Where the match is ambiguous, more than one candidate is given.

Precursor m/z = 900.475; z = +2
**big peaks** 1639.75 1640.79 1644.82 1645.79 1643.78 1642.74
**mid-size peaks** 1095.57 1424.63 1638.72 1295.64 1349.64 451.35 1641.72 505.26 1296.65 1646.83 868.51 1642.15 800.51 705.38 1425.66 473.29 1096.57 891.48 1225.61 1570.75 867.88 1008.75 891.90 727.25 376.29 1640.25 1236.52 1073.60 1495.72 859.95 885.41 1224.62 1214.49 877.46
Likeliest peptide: no reliable match

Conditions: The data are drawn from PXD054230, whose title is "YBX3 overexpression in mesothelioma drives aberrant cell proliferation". The origin of the sample is Homo sapiens. Proteins were subjected to digestion with trypsin. MS2 spectra: CID, acquired on Orbitrap Fusion Lumos. Fragment m/z values are accurate only to about 0.5.